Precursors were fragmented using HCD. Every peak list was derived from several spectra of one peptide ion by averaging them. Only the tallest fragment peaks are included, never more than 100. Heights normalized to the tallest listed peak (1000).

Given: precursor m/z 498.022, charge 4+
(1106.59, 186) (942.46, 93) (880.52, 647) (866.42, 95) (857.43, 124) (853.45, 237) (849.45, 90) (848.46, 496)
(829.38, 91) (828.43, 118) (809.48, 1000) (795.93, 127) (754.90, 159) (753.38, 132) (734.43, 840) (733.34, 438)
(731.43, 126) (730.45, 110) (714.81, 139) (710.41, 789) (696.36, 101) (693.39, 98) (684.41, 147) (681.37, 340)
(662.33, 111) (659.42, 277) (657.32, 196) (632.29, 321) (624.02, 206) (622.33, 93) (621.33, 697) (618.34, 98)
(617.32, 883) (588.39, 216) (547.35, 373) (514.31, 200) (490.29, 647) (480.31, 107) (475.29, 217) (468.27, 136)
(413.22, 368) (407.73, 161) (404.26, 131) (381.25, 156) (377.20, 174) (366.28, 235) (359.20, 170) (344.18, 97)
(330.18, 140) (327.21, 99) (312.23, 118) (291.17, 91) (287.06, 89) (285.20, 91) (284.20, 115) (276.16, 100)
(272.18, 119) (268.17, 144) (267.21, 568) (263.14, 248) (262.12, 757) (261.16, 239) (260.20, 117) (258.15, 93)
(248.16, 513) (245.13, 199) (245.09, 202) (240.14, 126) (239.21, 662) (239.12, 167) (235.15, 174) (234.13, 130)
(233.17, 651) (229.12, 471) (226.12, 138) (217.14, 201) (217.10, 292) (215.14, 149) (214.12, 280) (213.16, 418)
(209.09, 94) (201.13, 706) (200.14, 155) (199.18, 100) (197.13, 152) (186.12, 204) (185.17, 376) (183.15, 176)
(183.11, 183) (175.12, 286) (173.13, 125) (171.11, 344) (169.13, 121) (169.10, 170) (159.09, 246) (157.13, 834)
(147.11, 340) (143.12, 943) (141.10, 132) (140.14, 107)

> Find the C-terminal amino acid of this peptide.
K, lysine.

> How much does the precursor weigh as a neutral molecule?
Applying (m/z − 1.00728) × 4 yields 1988.059 Da.

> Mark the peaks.
- y1+, 147.11
- y2+, 276.16
- y3+, 404.26
- y4+, 475.29
- y5+, 588.39
- y6+, 659.42
- y7+, 730.45
- y11+, 1106.59
- y14++, 731.43
- y15++, 795.93
- y16++, 853.45
- b2+, 171.11
- b3+, 284.20
- y2-H2O+, 258.15
- b12-H2O++, 621.33
- b13-NH3++, 657.32
- b17-H2O++, 848.46
- a2+, 143.12

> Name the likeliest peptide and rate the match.
AVLDELNKGGDFAALAKEK
Est. probability: 0.99
Not ruled out: none close

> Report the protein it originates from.
Periplasmic chaperone PpiD (ppiD, P0ADY1), residues 284 to 302.